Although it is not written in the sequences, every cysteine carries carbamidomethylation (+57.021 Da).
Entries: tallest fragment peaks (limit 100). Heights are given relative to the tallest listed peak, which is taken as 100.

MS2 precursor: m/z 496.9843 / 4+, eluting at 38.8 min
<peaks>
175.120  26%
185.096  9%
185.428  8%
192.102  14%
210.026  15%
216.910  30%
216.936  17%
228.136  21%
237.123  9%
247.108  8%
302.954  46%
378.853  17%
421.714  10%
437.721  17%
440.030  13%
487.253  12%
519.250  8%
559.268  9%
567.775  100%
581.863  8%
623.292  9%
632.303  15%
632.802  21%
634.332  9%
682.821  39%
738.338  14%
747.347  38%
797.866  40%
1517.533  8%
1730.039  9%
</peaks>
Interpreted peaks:
  175.120 y1
  437.721 y6²⁺
  519.250 y7²⁺
  567.775 y8²⁺
  378.853 y8³⁺
  632.303 y9²⁺
  682.821 y10²⁺
  747.347 y11²⁺
  797.866 y12²⁺
  228.136 b2
  559.268 y8-NH3²⁺
  623.292 y9-H2O²⁺
  738.338 y11-H2O²⁺
  632.802 y9²⁺ M+1
Suggested sequence: VQYTETEPYHNYRER
Est. probability: 0.99
PTMs: none
Theoretical neutral mass: 1983.9075 Da
Precursor error: +0.3 ppm
Bonds covered: 9 of 14
Taxon: Homo sapiens
Precursor neutral mass: 1983.908 Da
Residues whose order the peaks leave open: V1-Q2, H10-E14

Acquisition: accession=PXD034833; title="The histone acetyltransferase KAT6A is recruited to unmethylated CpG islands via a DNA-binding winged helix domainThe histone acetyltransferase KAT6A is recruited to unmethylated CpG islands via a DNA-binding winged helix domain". The sample comes from Homo sapiens. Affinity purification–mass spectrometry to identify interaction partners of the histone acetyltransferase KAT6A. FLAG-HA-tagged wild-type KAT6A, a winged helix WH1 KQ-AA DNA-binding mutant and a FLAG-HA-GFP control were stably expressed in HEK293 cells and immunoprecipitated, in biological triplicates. Experimental condition: strain: HEK293; material: cells; extract: FLAG immunoprecipitation. Protein cleavage by trypsin. Spectra from Q Exactive HF, fragmentation method HCD.